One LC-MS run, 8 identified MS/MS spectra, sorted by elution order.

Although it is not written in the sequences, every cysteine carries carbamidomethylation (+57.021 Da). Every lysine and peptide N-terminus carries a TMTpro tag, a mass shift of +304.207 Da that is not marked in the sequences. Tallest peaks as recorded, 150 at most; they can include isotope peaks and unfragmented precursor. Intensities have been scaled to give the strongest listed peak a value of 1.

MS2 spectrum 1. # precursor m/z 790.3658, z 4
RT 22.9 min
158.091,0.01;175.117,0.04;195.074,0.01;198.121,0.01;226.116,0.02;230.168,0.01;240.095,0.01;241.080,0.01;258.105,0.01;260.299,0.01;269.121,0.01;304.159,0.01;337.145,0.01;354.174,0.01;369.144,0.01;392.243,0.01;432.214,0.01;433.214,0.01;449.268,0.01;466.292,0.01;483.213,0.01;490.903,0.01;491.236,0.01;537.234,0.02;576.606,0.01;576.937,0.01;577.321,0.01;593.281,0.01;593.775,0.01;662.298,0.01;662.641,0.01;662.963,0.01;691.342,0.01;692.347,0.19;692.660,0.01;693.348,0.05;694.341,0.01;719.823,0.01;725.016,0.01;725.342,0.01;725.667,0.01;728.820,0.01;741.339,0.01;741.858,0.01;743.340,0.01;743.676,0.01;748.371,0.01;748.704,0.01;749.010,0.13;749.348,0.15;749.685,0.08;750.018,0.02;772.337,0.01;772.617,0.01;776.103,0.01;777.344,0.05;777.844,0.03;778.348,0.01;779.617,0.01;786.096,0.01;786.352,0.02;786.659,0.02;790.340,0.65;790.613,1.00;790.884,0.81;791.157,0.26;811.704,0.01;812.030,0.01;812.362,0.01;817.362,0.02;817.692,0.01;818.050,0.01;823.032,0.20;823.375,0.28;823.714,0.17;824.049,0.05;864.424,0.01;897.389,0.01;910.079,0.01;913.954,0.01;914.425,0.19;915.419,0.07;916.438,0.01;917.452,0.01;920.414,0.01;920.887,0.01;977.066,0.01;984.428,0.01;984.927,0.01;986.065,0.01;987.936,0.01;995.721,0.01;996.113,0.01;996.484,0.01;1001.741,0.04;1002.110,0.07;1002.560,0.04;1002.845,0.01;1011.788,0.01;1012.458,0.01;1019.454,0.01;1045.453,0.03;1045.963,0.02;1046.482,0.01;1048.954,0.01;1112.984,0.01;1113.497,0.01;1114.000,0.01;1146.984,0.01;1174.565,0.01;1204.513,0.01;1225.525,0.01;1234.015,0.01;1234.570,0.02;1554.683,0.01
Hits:
1) SGQDPQQEQEQERERDPQQEQER 99%
Monoisotopic mass: 3157.4581 Da
Share of listed intensity explained: 23%
Measured neutral mass: 3157.434 Da
Peaks accounted for: y1-NH3 158.091 | y1 175.117 | PQ-CO internal 198.121 | PQ internal 226.116 | QE-H2O internal 240.095 | QE internal 258.105 | y2 304.159 | PQQ internal 354.174 | b1 392.243 | y3 432.214 | y3 iso1 433.214 | b2 449.268 | PQQE internal 483.213 | y11³⁺ 490.903 | y11³⁺ iso1 491.236 | y13³⁺ 576.606 | y13³⁺ iso1 576.937 | b3 577.321 | y9²⁺ 593.281 | y15³⁺ 662.298 | b4 692.347 | b4 iso1 693.348 | b16³⁺ 749.010 | b16³⁺ iso1 749.348 | b16³⁺ iso2 749.685 | b16³⁺ iso3 750.018 | y19³⁺ 823.032 | y7-NH3 897.389 | y7 914.425 | y14-NH3²⁺ 920.414 | y15-NH3²⁺ 984.428 | y15-NH3²⁺ iso1 984.927 | y16-NH3²⁺ 1048.954 | y17-NH3²⁺ 1112.984 | b8 1174.565

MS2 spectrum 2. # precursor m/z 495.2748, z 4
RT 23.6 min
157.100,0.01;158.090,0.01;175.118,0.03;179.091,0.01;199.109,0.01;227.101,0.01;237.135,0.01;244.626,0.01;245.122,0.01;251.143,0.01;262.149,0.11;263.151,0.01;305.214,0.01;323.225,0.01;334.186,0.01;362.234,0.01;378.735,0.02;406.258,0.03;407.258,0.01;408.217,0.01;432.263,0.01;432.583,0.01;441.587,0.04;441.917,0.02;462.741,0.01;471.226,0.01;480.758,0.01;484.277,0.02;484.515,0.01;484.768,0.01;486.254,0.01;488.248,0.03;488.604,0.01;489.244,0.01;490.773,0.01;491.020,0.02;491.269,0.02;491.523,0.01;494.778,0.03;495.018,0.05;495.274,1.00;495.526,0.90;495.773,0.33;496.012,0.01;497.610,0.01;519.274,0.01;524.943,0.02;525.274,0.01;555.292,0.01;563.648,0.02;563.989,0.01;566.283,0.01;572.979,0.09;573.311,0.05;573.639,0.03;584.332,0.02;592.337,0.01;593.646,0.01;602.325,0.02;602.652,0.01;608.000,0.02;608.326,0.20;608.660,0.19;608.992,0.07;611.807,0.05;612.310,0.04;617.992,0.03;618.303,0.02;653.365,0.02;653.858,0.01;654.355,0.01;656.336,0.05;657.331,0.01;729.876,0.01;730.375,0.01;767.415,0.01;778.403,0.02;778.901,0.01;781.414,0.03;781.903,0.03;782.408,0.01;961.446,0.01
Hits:
1) TPPRPQGQRPAPESR 90%
Monoisotopic mass: 1977.0829 Da
Share of listed intensity explained: 75%
Measured neutral mass: 1977.070 Da
Peaks accounted for: y1-NH3 158.090 | y1 175.118 | PE internal 227.101 | y4²⁺ 244.626 | y2-NH3 245.122 | y2 262.149 | y2 iso1 263.151 | intact tag 305.214 | b4²⁺ 378.735 | b1 406.258 | b1 iso1 407.258 | y11³⁺ 408.217 | b9³⁺ 441.587 | b9³⁺ iso1 441.917 | y4-NH3 471.226 | y4 488.248 | p-H2O⁴⁺ 490.773 | p-NH3⁴⁺ 491.020 | p-NH3⁴⁺ iso1 491.269 | p-NH3⁴⁺ iso2 491.523 | p⁴⁺ 495.274 | p⁴⁺ iso1 495.526 | p⁴⁺ iso2 495.773 | b11³⁺ 497.610 | y14³⁺ 524.943 | y14³⁺ iso1 525.274 | b13³⁺ 572.979 | b13³⁺ iso1 573.311 | y11²⁺ 611.807 | y11²⁺ iso1 612.310 | b9-NH3²⁺ 653.365 | y6 656.336 | y13-NH3²⁺ 729.876 | y13-NH3²⁺ iso1 730.375 | y14-NH3²⁺ 778.403 | y14-NH3²⁺ iso1 778.901

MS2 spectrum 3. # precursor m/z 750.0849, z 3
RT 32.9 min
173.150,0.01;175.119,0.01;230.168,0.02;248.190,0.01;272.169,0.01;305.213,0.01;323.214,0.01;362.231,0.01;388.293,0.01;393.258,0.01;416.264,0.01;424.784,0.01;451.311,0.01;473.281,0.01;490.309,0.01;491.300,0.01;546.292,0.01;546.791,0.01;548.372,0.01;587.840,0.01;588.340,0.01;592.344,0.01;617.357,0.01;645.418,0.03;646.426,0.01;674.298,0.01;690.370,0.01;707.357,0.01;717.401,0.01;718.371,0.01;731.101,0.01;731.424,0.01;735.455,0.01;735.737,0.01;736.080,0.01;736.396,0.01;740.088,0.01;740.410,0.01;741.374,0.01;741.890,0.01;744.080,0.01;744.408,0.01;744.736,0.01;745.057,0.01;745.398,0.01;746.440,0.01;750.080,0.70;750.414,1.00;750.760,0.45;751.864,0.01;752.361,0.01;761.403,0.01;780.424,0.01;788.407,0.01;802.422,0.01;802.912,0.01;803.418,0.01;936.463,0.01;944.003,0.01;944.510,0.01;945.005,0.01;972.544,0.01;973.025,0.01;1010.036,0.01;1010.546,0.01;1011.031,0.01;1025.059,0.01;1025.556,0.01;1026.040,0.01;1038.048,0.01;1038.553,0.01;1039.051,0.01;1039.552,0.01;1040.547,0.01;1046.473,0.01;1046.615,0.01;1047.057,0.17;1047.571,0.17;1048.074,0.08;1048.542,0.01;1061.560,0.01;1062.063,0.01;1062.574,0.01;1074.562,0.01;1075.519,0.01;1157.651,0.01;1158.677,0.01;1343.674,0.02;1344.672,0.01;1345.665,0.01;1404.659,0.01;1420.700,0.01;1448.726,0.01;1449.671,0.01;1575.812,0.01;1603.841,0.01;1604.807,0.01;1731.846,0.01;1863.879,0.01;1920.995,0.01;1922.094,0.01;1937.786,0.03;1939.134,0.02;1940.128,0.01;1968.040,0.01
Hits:
1) GPSGSASSRPGVSATPPK 90%
Monoisotopic mass: 2247.2468 Da
Share of listed intensity explained: 59%
Measured neutral mass: 2247.233 Da
Peaks accounted for: intact tag 305.213 | y3²⁺ 323.214 | b1 362.231 | y1 451.311 | b9²⁺ 546.292 | b9²⁺ iso1 546.791 | y2 548.372 | y3 645.418 | y3 iso1 646.426 | b5 690.370 | b13-H2O²⁺ 707.357 | p-H2O³⁺ 744.080 | p-NH3³⁺ 744.408 | p-NH3³⁺ iso1 744.736 | p³⁺ 750.080 | p³⁺ iso1 750.414 | b6 761.403 | b15²⁺ 802.422 | y17²⁺ 944.003 | y17²⁺ iso1 944.510 | y17²⁺ iso2 945.005 | b9-NH3 1074.562 | b15 1603.841

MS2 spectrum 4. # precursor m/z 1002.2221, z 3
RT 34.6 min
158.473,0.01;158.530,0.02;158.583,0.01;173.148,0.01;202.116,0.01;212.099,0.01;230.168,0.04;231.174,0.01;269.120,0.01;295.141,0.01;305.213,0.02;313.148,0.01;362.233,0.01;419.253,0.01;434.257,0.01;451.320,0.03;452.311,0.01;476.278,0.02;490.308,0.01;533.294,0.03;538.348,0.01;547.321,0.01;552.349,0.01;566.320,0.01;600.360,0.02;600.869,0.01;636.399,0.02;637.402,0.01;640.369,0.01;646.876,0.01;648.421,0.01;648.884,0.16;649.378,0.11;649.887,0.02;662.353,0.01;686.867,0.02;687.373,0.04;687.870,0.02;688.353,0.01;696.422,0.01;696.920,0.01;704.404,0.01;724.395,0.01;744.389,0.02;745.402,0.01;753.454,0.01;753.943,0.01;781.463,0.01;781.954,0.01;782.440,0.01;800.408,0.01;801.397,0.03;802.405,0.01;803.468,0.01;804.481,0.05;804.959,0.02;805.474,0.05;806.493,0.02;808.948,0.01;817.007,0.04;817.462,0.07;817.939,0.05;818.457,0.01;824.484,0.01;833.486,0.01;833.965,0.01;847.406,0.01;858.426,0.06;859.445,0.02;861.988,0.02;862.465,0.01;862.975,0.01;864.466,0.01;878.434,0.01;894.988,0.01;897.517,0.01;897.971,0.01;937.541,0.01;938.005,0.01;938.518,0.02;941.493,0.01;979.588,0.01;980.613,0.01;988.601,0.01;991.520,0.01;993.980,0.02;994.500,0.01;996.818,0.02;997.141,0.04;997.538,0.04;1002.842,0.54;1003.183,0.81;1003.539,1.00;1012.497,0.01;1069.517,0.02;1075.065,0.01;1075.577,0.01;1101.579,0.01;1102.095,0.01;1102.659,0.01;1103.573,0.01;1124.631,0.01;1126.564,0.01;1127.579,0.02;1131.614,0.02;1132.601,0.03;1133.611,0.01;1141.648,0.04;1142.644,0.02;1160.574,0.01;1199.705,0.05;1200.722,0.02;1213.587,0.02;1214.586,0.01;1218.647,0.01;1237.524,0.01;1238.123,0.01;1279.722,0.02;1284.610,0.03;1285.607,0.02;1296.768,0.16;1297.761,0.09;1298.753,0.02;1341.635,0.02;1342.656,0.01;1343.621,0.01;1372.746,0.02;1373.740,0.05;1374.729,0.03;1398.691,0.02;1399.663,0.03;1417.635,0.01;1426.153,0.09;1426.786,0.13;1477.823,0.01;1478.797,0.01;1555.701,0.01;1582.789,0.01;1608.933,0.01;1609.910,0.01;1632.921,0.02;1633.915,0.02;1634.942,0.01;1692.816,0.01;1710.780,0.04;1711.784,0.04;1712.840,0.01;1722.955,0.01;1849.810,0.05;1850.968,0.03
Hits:
1) NQKPSQVNGAPGSPTEPAGQK 90%
Monoisotopic mass: 3003.6559 Da
Share of listed intensity explained: 5%
Measured neutral mass: 3003.644 Da
Peaks accounted for: intact tag 305.213 | b1 419.253 | y1 451.320 | b3²⁺ 490.308 | b2 547.321 | y8²⁺ 566.320 | y3 636.399 | y3 iso1 637.402 | y11²⁺ 686.867 | y5 804.481 | b13²⁺ 937.541 | y8 1131.614 | y9 1218.647 | y11 1372.746 | b10 1632.921 | b10 iso1 1633.915
Further peaks fit a co-eluting peptide: GGGGPGGGGPGGGSAGGPSQPPGGGGPGIRK, 3+, precursor 1002.85. Ions: b3 476.278 | b4 533.294 | b6 687.373 | b7 744.389 | b9 858.426 | y9 1102.659 | y10 1199.705 | b15 1284.610 | y11 1296.768 | b16 1341.635 | y16 1722.955

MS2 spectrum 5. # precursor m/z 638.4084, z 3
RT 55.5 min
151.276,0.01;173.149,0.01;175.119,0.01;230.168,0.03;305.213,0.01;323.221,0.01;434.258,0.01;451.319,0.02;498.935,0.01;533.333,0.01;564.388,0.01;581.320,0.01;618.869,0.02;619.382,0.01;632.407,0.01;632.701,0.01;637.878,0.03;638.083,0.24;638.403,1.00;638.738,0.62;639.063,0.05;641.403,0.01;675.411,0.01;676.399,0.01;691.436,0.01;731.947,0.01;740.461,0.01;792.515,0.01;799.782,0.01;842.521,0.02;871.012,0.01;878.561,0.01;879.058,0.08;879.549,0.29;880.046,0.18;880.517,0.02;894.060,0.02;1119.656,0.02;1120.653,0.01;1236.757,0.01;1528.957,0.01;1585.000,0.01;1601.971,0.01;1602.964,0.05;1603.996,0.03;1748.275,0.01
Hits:
1) EVVGKDLLK 90%
Monoisotopic mass: 1912.2179 Da
Share of listed intensity explained: 4%
Measured neutral mass: 1912.203 Da
Peaks accounted for: intact tag 305.213 | b1 434.258 | y1 451.319 | b2 533.333 | b6²⁺ 618.869 | p-H2O³⁺ 632.407 | b7²⁺ 675.411 | b8²⁺ 731.947 | y4 792.515 | b6 1236.757

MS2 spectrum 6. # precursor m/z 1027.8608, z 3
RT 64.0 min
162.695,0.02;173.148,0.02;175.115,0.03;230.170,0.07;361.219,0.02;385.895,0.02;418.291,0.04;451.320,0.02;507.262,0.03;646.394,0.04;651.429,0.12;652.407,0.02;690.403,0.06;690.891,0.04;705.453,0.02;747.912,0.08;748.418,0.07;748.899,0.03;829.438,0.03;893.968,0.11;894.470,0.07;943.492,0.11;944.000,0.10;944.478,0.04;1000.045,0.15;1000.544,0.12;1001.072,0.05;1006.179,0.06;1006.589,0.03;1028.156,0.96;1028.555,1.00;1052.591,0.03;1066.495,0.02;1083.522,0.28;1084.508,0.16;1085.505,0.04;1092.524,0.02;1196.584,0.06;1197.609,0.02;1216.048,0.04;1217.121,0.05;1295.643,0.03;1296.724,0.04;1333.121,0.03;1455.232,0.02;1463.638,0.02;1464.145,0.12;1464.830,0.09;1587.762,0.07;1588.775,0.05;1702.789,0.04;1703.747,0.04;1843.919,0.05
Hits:
1) IIDKEGDDYEVIPNSNFYVSR 90%
Monoisotopic mass: 3080.5952 Da
Share of listed intensity explained: 33%
Measured neutral mass: 3080.561 Da
Peaks accounted for: y1 175.115 | y3 361.219 | b1 418.291 | y4-NH3 507.262 | b3 646.394 | b7²⁺ 690.403 | b8²⁺ 747.912 | b8²⁺ iso1 748.418 | b9²⁺ 829.438 | b10²⁺ 893.968 | b10²⁺ iso1 894.470 | b11²⁺ 943.492 | b11²⁺ iso1 944.000 | b12²⁺ 1000.045 | b12²⁺ iso1 1000.544 | y9-NH3 1066.495 | y9 1083.522 | y10 1196.584 | b16-NH3²⁺ 1197.609 | y11 1295.643 | y13 1587.762 | y13 iso1 1588.775 | y14 1702.789

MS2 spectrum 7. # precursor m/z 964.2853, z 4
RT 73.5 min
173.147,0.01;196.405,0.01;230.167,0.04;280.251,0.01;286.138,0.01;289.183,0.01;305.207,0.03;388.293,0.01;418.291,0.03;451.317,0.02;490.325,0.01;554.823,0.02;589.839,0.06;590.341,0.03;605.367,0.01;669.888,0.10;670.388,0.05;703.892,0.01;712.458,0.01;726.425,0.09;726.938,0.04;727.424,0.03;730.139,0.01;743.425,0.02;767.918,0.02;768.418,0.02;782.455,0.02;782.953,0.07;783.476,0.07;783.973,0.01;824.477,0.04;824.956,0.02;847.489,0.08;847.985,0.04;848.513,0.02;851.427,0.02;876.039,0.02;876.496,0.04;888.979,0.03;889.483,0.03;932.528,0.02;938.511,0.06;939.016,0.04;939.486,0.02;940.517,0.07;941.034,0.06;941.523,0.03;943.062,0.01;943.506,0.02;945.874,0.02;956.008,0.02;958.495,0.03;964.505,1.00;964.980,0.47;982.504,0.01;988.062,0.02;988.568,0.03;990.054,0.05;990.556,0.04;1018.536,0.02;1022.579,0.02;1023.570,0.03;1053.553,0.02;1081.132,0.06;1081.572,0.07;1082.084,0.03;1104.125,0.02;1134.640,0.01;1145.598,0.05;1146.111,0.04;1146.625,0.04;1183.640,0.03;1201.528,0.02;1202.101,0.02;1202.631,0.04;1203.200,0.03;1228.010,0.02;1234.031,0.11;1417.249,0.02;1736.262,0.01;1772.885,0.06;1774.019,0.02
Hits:
1) IKEETEIIEGEVVEIQIDRPATGTGSK 99%
Monoisotopic mass: 3853.1506 Da
Share of listed intensity explained: 29%
Measured neutral mass: 3853.112 Da
Peaks accounted for: GEV internal 286.138 | y3-H2O²⁺ 289.183 | b1 418.291 | y1 451.317 | b3²⁺ 490.325 | y9²⁺ 589.839 | y9²⁺ iso1 590.341 | b5²⁺ 605.367 | b6²⁺ 669.888 | b6²⁺ iso1 670.388 | y11²⁺ 703.892 | b7²⁺ 726.425 | y12²⁺ 767.918 | y12²⁺ iso1 768.418 | b8²⁺ 782.953 | y13²⁺ 824.477 | b9²⁺ 847.489 | b9²⁺ iso1 847.985 | y14²⁺ 888.979 | y14²⁺ iso1 889.483 | y15²⁺ 938.511 | y15²⁺ iso1 939.016 | b11²⁺ 940.517 | y16²⁺ 988.062 | y16²⁺ iso1 988.568 | b12²⁺ 990.054 | b12²⁺ iso1 990.556 | y8 1022.579 | b14²⁺ 1104.125 | y19²⁺ 1145.598

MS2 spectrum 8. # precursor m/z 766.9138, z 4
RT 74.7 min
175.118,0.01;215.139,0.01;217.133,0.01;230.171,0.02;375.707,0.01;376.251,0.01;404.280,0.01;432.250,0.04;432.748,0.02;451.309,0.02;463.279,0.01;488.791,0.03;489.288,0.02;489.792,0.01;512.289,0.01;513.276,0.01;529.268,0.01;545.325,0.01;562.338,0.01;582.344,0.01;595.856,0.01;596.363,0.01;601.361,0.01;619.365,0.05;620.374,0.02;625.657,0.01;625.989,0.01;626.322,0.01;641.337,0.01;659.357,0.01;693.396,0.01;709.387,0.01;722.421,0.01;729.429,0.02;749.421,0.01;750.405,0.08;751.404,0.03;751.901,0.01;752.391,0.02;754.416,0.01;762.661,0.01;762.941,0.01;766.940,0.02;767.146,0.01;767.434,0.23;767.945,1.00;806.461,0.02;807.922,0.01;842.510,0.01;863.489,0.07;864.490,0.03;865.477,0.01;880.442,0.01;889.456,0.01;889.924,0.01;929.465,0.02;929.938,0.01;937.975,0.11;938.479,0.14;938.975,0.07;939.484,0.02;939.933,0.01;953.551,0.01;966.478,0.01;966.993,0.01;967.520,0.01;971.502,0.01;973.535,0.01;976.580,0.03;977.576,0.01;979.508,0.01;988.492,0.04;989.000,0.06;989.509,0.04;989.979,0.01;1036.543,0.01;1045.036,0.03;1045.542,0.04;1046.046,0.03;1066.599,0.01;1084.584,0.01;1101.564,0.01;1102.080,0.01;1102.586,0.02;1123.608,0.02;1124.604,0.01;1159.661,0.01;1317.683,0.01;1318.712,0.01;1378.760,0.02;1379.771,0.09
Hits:
1) VSQMLILTPFQGQGHGAQLLETVHR 99%
Monoisotopic mass: 3063.6612 Da
Share of listed intensity explained: 38%
Measured neutral mass: 3063.626 Da
Peaks accounted for: y1 175.118 | LT internal 215.139 | b1 404.280 | y4 512.289 | b3-H2O 601.361 | b3 619.365 | b3 iso1 620.374 | y17³⁺ 625.657 | y17³⁺ iso1 625.989 | y17³⁺ iso2 626.322 | y5 641.337 | y12²⁺ 659.357 | b4 750.405 | b4 iso1 751.404 | y6 754.416 | p-NH3⁴⁺ 762.661 | b5 863.489 | b5 iso1 864.490 | y16-H2O²⁺ 880.442 | y16²⁺ 889.456 | y17-NH3²⁺ 929.465 | y17²⁺ 937.975 | y17²⁺ iso1 938.479 | y17²⁺ iso2 938.975 | y17²⁺ iso3 939.484 | b6 976.580 | b6 iso1 977.576 | y18-H2O²⁺ 979.508 | y18²⁺ 988.492 | y18²⁺ iso1 989.000 | y18²⁺ iso2 989.509 | y19-NH3²⁺ 1036.543 | y19²⁺ 1045.036 | y19²⁺ iso1 1045.542 | y19²⁺ iso2 1046.046 | y9 1066.599 | y20²⁺ 1101.564 | y10 1123.608 | y10 iso1 1124.604 | y12 1317.683 | b22-H2O²⁺ 1318.712

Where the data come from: Organisms in this study: Homo sapiens and Bos taurus. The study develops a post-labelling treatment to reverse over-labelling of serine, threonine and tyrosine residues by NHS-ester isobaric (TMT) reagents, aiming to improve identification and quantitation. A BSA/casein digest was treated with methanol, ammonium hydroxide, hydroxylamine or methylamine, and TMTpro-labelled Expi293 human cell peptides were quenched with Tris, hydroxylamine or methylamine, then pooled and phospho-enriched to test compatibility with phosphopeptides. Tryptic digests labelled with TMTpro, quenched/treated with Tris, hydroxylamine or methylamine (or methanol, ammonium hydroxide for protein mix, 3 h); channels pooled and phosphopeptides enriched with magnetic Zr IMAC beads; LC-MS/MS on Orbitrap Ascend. Experimental condition: strain: Expi293; material: cell line tryptic peptides; treatment: Tris quench. Digestion: trypsin. Data were collected with HCD fragmentation on Orbitrap Ascend.